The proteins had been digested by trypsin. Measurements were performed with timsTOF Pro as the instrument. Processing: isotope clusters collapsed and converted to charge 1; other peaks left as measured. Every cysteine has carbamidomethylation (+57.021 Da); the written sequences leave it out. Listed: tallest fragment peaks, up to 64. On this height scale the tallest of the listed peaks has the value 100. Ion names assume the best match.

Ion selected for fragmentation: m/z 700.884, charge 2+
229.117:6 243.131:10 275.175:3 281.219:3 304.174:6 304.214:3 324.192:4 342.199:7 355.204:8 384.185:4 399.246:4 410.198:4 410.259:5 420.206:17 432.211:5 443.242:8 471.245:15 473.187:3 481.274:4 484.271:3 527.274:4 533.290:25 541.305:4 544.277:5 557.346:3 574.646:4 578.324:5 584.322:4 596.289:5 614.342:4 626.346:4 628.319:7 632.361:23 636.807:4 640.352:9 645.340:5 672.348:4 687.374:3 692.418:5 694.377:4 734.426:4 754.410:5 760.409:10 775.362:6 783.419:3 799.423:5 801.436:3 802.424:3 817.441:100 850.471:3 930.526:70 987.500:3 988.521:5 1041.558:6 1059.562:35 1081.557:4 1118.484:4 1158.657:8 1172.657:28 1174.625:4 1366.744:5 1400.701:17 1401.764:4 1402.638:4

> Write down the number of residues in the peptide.
13 residues.

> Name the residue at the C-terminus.
Lysine, i.e. K.

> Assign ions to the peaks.
817.441: y8, 930.526: y9, 1059.562: y10, 1172.657: y11, 533.290: y5, 632.361: y6, 420.206: y4, 471.245: b4, 243.131: int(LE), 760.409: y7, 342.199: b3, 1041.558: y10-H2O, 229.117: b2, 799.423: y8-H2O, 578.324: y11-NH3^2, 584.322: b5, 614.342: y6-H2O, 324.192: b3-H2O, 850.471: b8-H2O

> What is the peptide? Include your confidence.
{"EVLELGQVLDTGK": "99%"}

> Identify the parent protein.
Protein canopy homolog 4 (Cnpy4, Q8BQ47), residues 66 to 78.

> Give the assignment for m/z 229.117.
m/z: 229.117 | Ion: b2 | Description: the first 2 residues (EV), charge 1+

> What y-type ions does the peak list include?
y4, y5, y6, y7, y8, y9, y10 and y11.

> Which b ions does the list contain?
b2, b3, b4 and b5.